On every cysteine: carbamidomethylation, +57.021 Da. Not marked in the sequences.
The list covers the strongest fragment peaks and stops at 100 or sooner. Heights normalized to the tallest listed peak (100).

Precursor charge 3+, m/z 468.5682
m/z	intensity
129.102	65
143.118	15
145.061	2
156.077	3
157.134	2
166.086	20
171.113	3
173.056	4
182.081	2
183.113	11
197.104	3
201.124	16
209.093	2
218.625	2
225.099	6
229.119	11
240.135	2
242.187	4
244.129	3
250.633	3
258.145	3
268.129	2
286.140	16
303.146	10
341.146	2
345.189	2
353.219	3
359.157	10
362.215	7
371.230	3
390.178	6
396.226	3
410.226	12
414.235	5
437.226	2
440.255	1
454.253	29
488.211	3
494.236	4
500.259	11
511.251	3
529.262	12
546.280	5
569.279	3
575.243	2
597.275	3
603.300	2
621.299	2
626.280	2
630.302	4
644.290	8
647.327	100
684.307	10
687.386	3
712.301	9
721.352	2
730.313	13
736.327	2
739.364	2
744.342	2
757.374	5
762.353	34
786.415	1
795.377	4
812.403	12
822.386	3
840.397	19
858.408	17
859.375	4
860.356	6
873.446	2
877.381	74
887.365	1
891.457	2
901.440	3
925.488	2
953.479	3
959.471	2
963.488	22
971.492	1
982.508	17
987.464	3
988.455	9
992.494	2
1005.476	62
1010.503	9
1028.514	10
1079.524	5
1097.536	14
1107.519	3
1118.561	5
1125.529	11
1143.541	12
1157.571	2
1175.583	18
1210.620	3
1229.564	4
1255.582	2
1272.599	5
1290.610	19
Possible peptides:
1) IDGLKDDTRSHF - 99%
Modified residues: none | Formula: C60H94N18O21 | Explained intensity: 54% | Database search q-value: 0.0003 | From protein: NADH dehydrogenase [ubiquinone] 1 alpha subcomplex subunit 10, mitochondrial (nuo-4, Q21233) | Protein positions: 57-68 | Taxon: Caenorhabditis elegans | Residues whose order the peaks leave open: none
Explained peaks:
y1+	166.086
y2+	303.146
y3+	390.178
y4+	546.280
y5+	647.327
y6+	762.353
y7+	877.381
y8+	1005.476
y9+	1118.561
y10+	1175.583
y11+	1290.610
b2+	229.119
b3+	286.140
b7+	757.374
y5-NH3+	630.302
y6-H2O+	744.342
y7-H2O+	859.375
y7-NH3+	860.356
y8-H2O+	987.464
y8-NH3+	988.455
y8-H2O++	494.236
y10-H2O+	1157.571
y11-H2O+	1272.599
b3-H2O+	268.129
b7-H2O+	739.364
a2+	201.124
a3+	258.145
int. GL-CO	143.118
int. DG-CO	145.061
int. GL	171.113
int. DG	173.056
int. SH-CO	197.104
int. SH	225.099
int. LK	242.187
int. KD	244.129
int. TRS	345.189
int. KDD	359.157
int. DGLK	414.235
int. DDTR	488.211

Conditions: Origin (species): Caenorhabditis elegans. Proteolytic enzyme: chymotrypsin.